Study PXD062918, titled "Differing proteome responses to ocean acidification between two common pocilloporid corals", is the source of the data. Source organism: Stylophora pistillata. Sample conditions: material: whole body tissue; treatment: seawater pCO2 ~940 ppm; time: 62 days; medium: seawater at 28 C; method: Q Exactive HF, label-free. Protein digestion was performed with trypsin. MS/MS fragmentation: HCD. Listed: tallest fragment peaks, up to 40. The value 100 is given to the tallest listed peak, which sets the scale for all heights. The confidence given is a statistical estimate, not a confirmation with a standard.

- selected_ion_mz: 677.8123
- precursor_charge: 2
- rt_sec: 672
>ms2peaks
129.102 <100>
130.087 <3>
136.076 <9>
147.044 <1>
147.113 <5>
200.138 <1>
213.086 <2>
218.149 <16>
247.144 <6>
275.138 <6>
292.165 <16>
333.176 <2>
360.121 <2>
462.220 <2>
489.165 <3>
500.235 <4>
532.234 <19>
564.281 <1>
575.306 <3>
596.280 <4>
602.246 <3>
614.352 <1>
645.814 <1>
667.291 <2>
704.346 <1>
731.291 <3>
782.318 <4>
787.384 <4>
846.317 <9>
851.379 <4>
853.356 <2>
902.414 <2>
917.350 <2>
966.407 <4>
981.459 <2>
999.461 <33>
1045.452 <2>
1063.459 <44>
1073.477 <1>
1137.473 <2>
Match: YKPDM[Oxidation]ELEDAK
Match confidence: very strong
Modified residues: oxidation on M5
Error: -1.6 ppm
From protein: Proteasome subunit beta (Psmb7, A0A2B4SMR1)
Protein's organism: Stylophora pistillata
Neutral mass: 1353.610 Da
Residues whose order the peaks leave open: none
Peak labels: y1-H2O at 129.10 | y1-NH3 at 130.09 | imm(Y) at 136.08 | y1 at 147.11 | y2-H2O at 200.14 | int PD at 213.09 | y2 at 218.15 | b2-NH3 at 275.14 | b2 at 292.17 | y3 at 333.18 | int PDM[Oxidation] at 360.12 | y4 at 462.22 | int PDM[Oxidation]E at 489.17 | y9-CH4SO²⁺ at 500.24 | y9²⁺ at 532.23 | y10-CH4SO²⁺ at 564.28 | y5 at 575.31 | y10²⁺ at 596.28 | int PDM[Oxidation]EL at 602.25 | precursor-CH4SO²⁺ at 645.81 | y6 at 704.35 | int PDM[Oxidation]ELE at 731.29 | y7-CH4SO at 787.38 | y7 at 851.38 | y8-CH4SO at 902.41 | y8 at 966.41 | y9-CH4SO at 999.46 | y9-H2O at 1045.45 | y9 at 1063.46 | b9-CH4SO at 1073.48 | b9 at 1137.47